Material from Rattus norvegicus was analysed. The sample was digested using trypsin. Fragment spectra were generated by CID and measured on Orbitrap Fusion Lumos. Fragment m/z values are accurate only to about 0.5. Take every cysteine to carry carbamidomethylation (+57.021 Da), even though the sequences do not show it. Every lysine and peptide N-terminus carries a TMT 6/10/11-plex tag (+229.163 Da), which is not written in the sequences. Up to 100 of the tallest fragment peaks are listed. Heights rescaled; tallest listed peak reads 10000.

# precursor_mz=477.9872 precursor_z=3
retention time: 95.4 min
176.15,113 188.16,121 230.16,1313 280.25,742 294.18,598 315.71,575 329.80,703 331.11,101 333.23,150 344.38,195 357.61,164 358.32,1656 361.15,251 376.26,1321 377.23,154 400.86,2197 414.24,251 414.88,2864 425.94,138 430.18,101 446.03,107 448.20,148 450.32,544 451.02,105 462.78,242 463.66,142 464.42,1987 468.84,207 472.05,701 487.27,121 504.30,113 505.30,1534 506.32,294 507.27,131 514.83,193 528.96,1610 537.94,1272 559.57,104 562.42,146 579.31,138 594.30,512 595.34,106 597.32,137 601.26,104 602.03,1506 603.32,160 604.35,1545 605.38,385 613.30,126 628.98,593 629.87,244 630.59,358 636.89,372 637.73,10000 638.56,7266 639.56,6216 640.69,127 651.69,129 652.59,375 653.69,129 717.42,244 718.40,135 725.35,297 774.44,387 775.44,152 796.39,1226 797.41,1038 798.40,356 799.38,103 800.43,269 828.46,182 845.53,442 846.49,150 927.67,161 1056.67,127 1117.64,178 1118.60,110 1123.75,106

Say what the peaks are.
y1 +K at 376.26; y2 +E at 505.30; y3 +V at 604.35; y4 +L at 717.42; y5 +G at 774.44; y6 +A at 845.53; b1(2+) +K at 294.18; b2(2+) +A at 329.80; b4(2+) +GL at 414.88; b5(2+) +V at 464.42; b6(2+) +E at 528.96; a2 at 630.59; b3(2+) or y1-18 at 358.32; precursor-18(3+) at 472.05; y1 13C at 377.23; y2 13C at 506.32; y3 13C at 605.38; y4 13C at 718.40; y5 13C at 775.44; y6 13C at 846.49

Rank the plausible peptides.
KAGLVEK 0.99

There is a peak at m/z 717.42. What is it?
That peak, m/z 717.42, is y4: the last 4 residues (LVEK), charge 1+.

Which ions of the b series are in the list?
b1, b2, b4, b5 and b6.

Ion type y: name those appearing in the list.
y1, y2, y3, y4, y5 and y6.